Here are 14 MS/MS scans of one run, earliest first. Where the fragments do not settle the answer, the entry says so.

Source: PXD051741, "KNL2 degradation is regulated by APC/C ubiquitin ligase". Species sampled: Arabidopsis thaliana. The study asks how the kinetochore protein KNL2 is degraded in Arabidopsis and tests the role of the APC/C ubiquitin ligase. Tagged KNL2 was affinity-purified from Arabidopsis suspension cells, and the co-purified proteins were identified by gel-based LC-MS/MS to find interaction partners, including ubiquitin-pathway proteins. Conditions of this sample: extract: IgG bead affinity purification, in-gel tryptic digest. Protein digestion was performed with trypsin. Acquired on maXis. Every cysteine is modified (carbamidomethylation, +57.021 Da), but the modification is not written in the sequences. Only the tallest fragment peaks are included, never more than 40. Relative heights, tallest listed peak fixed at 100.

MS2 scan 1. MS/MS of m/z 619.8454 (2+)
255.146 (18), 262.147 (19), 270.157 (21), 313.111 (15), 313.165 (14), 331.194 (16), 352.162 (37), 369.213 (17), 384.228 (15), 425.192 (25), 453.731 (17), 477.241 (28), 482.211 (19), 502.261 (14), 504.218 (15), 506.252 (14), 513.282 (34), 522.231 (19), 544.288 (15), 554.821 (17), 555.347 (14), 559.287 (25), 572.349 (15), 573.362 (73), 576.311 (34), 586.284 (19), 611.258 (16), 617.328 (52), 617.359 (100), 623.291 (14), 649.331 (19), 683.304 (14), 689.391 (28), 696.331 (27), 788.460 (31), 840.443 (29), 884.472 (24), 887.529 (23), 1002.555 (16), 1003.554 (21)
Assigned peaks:
* 352.162 = b3
* 477.241 = y5
* 559.287 = y6-NH3
* 576.311 = y6
* 689.391 = y7
* 788.460 = y8
* 887.529 = y9
* 1002.555 = y10
Best candidate: VHDVVLVGGSTR
How sure: 0.99
Elemental formula: C53H91N17O17 | Cleavages seen: 6 of 11 | Specificity: one end was not made by the enzyme

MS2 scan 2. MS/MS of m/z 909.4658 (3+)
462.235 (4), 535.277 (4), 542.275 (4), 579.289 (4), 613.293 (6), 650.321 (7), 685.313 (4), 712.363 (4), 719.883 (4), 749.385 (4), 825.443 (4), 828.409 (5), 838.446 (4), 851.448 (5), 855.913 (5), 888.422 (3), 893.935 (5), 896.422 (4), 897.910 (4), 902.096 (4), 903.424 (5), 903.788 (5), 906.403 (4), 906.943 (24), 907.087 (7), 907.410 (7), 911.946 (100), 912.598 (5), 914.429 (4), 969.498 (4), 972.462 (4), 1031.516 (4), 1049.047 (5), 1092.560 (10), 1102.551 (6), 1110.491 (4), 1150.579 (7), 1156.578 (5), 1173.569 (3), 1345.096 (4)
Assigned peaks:
* 535.277 = y10^2+
* 828.409 = y16^2+
* 851.448 = y25^3+
* 903.788 = precursor-NH3^3+
* 1049.047 = y20^2+
* 1092.560 = y21^2+
* 1156.578 = y11
Best candidate: SSTGPISQTVLAM[Oxidation]PALSPTMSHGNVVK
How sure: 0.60

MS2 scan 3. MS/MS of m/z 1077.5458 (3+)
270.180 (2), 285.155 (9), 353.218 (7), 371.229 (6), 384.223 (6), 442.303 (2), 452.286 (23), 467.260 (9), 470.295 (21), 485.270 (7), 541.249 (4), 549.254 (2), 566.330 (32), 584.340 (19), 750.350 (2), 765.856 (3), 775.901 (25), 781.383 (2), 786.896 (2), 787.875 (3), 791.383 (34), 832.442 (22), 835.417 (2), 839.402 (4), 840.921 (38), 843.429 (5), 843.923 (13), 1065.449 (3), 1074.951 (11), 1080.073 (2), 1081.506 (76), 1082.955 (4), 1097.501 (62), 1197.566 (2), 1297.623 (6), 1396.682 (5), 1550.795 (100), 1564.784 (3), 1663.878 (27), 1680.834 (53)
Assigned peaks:
* 270.180 = internal AVV
* 285.155 = internal NAV
* 371.229 = internal AVVT
* 384.223 = internal NAVV
* 549.254 = y9^2+
* 840.921 = y15^2+
* 1097.501 = y9
* 1297.623 = y11
* 1396.682 = y12
* 1680.834 = y15
Best candidate: MREIAEAYLGSSIKNAVVTVPAYFNDSQR as its M+1 isotope
How sure: 0.55

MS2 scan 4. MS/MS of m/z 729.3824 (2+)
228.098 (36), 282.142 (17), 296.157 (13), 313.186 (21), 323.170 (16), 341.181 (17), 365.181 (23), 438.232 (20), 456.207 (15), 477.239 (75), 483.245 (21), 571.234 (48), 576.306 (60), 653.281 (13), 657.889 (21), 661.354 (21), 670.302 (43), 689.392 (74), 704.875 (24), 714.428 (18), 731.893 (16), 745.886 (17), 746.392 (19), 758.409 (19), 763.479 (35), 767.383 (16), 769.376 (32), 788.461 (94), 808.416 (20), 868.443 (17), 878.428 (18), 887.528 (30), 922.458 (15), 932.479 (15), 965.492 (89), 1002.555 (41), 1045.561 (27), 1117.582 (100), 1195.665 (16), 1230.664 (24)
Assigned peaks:
* 228.098 = b2
* 313.186 = a3
* 323.170 = b3-H2O
* 341.181 = b3
* 456.207 = b4
* 477.239 = y5
* 571.234 = b5
* 576.306 = y6
* 653.281 = b6-NH3
* 670.302 = b6
* 689.392 = y7
* 769.376 = b7
* 788.461 = y8
* 887.528 = y9
* 1002.555 = y10
* 1117.582 = y11
* 1230.664 = y12
Best candidate: [Delta:H(2)C(2)]-NSIDDVVLVGGSTR
How sure: 0.85
Cleavages seen: 8 of 13 | Species: Arabidopsis thaliana

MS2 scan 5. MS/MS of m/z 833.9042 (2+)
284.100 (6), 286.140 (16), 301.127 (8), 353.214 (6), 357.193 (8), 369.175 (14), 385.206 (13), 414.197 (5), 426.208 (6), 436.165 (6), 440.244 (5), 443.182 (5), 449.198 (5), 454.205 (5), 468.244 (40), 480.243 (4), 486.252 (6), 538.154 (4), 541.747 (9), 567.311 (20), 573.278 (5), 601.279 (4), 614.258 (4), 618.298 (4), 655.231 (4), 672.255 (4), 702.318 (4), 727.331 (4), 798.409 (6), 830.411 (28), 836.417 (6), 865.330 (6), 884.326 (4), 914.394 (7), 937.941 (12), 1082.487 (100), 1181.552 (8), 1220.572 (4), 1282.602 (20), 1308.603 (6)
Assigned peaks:
* 286.140 = b3
* 385.206 = b4
* 468.244 = b5-H2O
* 486.252 = b5
* 541.747 = y9^2+
* 567.311 = b6-H2O
* 914.394 = y7
* 1082.487 = y9
* 1181.552 = y10
* 1282.602 = y11
Best candidate: DAVVTVPAYFN[Deamidated]DAQR
How sure: 0.65
Runners-up: DAVVTVPAYFNDAQ[Deamidated]R (confidence 0.10)
The fragments leave the site open.

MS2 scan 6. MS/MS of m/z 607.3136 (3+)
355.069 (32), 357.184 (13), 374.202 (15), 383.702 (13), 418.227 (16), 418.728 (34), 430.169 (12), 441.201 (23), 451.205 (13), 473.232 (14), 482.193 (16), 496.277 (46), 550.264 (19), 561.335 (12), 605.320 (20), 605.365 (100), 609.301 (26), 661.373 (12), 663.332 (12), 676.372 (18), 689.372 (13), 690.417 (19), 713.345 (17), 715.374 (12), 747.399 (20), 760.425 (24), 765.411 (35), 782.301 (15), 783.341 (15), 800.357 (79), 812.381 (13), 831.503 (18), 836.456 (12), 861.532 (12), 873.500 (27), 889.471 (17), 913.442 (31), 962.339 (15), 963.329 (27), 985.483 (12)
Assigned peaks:
* 496.277 = b4
* 550.264 = y5
* 676.372 = b6-H2O
* 747.399 = b7-H2O
* 765.411 = b7
* 783.341 = y7-NH3
* 800.357 = y7
* 836.456 = b8
* 889.471 = b9-H2O
* 913.442 = y8
Best candidate: [Delta:H(2)C(2)]-IINEPTAAALSYGMTNK
How sure: 0.35

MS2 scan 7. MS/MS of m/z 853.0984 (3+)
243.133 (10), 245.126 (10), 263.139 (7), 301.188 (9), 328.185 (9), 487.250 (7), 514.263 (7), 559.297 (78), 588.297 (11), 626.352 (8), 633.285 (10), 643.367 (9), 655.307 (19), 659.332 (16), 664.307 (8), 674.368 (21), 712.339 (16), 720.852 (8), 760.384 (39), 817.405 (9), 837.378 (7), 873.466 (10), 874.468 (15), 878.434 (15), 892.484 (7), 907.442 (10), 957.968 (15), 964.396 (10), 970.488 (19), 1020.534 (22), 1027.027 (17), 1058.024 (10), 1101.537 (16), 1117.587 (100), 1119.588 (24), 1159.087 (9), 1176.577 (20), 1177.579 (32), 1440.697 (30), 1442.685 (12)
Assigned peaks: nothing assigned
Best candidate: unidentified

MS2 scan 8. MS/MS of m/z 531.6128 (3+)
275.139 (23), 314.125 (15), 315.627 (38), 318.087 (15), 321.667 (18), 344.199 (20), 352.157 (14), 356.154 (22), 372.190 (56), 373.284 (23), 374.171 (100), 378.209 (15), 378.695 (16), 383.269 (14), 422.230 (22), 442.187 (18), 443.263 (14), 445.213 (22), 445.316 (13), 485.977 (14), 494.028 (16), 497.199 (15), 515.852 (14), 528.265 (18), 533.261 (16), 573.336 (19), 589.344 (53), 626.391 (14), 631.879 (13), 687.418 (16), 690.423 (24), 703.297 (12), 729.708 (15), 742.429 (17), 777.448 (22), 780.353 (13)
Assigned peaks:
* 275.139 = a2
* 344.199 = internal MVL
* 356.154 = b3-H2O
* 373.284 = y3
* 374.171 = b3
* 445.213 = b4
* 690.423 = y6
* 703.297 = b6
* 777.448 = y7
Best candidate: [Delta:H(2)C(2)]-EFAAEEISSMVLIK
How sure: 0.40

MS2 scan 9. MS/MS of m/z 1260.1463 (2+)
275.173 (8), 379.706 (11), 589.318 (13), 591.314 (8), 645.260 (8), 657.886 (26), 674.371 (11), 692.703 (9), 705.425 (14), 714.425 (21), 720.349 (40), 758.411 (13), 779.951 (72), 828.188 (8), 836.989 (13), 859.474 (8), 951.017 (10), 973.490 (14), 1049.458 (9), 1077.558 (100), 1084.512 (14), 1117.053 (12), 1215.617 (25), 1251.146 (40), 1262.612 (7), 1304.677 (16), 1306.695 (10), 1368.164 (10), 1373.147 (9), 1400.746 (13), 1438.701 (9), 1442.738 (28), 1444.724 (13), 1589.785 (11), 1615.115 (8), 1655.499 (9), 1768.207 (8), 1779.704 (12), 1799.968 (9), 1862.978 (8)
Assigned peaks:
* 275.173 = y3
* 720.349 = y8
* 973.490 = b9
* 1077.558 = y11
* 1084.512 = b10-H2O
* 1117.053 = y22-H2O^2+
* 1215.617 = b11
* 1251.146 = precursor-H2O^2+
* 1304.677 = y13
* 1400.746 = y14-NH3
* 1442.738 = b13
* 1799.968 = b16
* 1862.978 = y18
Best candidate: [Delta:H(2)C(2)]-IELSSTSQTEINLPFITADASGAK
How sure: 0.35

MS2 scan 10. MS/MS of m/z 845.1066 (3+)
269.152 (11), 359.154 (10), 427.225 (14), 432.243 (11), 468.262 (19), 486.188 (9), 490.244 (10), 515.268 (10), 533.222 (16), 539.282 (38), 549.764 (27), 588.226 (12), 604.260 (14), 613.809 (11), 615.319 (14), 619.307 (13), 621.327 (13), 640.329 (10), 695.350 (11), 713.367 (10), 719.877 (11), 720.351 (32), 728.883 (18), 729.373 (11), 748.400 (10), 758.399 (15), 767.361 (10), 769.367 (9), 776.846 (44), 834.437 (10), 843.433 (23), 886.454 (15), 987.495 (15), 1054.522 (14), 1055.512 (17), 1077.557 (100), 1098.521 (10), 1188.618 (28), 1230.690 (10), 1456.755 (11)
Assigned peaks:
* 269.152 = b2
* 359.154 = internal QTE
* 539.282 = y11^2+
* 619.307 = y7
* 720.351 = y8
* 758.399 = b7
* 886.454 = b8
* 987.495 = b9
* 1077.557 = y11
* 1098.521 = b10-H2O
* 1188.618 = y23-H2O^2+
* 1456.755 = b13
Best candidate: [Delta:H(2)C(2)]-IELSSTTQTEINLPFITADASGAK
How sure: 0.30

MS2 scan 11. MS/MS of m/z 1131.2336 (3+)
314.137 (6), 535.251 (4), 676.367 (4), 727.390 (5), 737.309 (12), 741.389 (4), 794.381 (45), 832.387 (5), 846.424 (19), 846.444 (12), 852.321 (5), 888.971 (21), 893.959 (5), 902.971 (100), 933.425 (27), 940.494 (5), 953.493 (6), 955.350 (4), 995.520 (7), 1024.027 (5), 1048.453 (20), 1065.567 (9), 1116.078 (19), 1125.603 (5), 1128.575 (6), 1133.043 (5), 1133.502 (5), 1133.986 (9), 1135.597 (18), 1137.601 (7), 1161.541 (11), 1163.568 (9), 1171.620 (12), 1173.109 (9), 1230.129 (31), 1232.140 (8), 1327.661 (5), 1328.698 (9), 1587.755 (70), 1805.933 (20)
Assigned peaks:
* 314.137 = internal PSE
* 535.251 = y4
* 676.367 = b6
* 737.309 = y6
* 794.381 = y14^2+
* 846.424 = b15^2+
* 893.959 = b16-H2O^2+
* 902.971 = b16^2+
* 933.425 = y8
* 1048.453 = y9
* 1065.567 = b9
* 1116.078 = b20^2+
* 1161.541 = y10
* 1230.129 = b22^2+
* 1587.755 = y14
Best candidate: KTEIFGFEIPTEIEGIPSEILDPVN[Deamidated]SWSDK
How sure: 0.85
Elemental formula: C155H235N33O52 | Cleavages seen: 9 of 29

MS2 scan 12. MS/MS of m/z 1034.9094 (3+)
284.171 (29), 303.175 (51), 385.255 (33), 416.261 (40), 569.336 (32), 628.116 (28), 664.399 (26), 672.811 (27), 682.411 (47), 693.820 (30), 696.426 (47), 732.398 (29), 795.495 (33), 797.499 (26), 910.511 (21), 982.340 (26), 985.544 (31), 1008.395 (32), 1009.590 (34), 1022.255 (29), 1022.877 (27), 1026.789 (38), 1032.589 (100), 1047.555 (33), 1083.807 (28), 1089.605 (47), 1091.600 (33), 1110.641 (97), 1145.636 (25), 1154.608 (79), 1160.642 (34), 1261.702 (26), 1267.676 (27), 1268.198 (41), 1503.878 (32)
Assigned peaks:
* 303.175 = y2
* 416.261 = y3
* 569.336 = b5
* 664.399 = b6-H2O
* 682.411 = b6
* 795.495 = b7
* 910.511 = b8
* 1009.590 = b9
* 1032.589 = y9
* 1047.555 = y20^2+
* 1089.605 = y10
* 1110.641 = b10
* 1154.608 = y22^2+
* 1160.642 = y11
* 1261.702 = y12
* 1267.676 = y24^2+
* 1503.878 = b14-NH3
Best candidate: VQDLLLLDVTPLSLGLETAGGVM[Oxidation]TVLIQR and a sodium ion in place of a proton (+21.982 Da), position not fixed by the fragments
How sure: 0.40

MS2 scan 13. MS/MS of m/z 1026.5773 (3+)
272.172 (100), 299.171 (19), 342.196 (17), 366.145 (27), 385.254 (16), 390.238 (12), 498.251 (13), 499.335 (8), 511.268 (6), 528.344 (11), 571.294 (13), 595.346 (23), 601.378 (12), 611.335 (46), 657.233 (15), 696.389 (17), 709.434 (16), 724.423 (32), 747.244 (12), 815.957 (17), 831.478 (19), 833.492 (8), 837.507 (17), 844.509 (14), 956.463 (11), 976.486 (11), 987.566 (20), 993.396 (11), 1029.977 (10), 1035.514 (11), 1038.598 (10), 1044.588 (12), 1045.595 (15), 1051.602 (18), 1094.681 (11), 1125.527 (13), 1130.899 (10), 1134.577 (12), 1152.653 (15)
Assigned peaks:
* 272.172 = y2
* 385.254 = y3
* 498.251 = b4
* 611.335 = b5
* 724.423 = b6
* 831.478 = y7
* 837.507 = b7
* 987.566 = y9
* 1044.588 = y10
* 1045.595 = y10 13C
* 1051.602 = b9
* 1152.653 = b10
Best candidate: [Acetyl]-VQDLLLLDVTPLSLGLETAGGVMTTLIPR
How sure: 0.40

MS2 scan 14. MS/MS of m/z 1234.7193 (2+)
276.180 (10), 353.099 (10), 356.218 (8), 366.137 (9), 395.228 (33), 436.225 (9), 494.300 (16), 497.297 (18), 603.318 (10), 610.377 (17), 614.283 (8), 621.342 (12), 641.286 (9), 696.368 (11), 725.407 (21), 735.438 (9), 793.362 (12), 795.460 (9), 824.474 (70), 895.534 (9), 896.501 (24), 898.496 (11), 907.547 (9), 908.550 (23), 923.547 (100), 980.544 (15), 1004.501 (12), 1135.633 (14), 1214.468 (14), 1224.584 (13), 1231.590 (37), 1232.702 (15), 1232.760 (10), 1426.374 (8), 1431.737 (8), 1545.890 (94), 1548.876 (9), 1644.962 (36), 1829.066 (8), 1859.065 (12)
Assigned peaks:
* 356.218 = a3
* 395.228 = y3
* 494.300 = y4
* 497.297 = b4
* 610.377 = b5
* 725.407 = b6
* 735.438 = y7
* 824.474 = b7
* 923.547 = b8
* 1135.633 = y11
* 1545.890 = y15
* 1644.962 = y16
* 1829.066 = b17-H2O
* 1859.065 = y18
Best candidate: [Acetyl]-DLLLLDVVPLSLGIETLGAVFTK
How sure: 0.30